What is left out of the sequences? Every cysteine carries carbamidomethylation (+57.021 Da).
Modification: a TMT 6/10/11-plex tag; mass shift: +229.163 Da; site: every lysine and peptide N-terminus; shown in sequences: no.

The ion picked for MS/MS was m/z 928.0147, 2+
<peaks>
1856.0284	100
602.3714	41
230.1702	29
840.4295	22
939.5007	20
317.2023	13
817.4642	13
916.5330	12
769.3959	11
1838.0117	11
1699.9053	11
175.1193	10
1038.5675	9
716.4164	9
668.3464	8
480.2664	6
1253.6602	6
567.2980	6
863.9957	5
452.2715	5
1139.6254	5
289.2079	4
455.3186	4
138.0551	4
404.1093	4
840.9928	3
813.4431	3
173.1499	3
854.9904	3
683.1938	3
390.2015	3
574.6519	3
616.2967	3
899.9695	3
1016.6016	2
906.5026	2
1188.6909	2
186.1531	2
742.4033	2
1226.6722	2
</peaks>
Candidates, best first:
* SYSTTAVVTNPKE, probability 0.99
Modified residues: only the fixed ones; Calculated mass: 1854.0140 Da; Explained intensity: 55%; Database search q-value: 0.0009
Peak labels:
<peaks>
1856.0284	100 "n/a"
602.3714	41 "y3"
230.1702	29 "cleaved tag"
840.4295	22 "b6"
939.5007	20 "b7"
317.2023	13 "b1"
817.4642	13 "y5"
916.5330	12 "y6"
769.3959	11 "b5"
1838.0117	11 "n/a"
1699.9053	11 "n/a"
175.1193	10 "n/a"
1038.5675	9 "b8"
716.4164	9 "y4"
668.3464	8 "b4"
480.2664	6 "b2"
1253.6602	6 "b10"
567.2980	6 "b3"
863.9957	5 "n/a"
452.2715	5 "a2"
1139.6254	5 "b9"
289.2079	4 "a1"
455.3186	4 "internal PK"
138.0551	4 "n/a"
404.1093	4 "n/a"
840.9928	3 "n/a"
813.4431	3 "n/a"
173.1499	3 "n/a"
854.9904	3 "n/a"
683.1938	3 "n/a"
390.2015	3 "n/a"
574.6519	3 "n/a"
616.2967	3 "n/a"
899.9695	3 "n/a"
1016.6016	2 "n/a"
906.5026	2 "n/a"
1188.6909	2 "n/a"
186.1531	2 "n/a"
742.4033	2 "n/a"
1226.6722	2 "n/a"
</peaks>

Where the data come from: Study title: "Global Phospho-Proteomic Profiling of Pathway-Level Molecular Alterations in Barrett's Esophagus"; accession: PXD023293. The sample is from Homo sapiens. Experimental condition: material: esophageal biopsy; multiplexed: Barrett's esophagus, paired adjacent normal and non-Barrett's control biopsies. The sample was digested using trypsin. Data acquired on Q Exactive HF-X. The peak lists were processed by MaxQuant, which moves fragments of known charge to their 1+ m/z.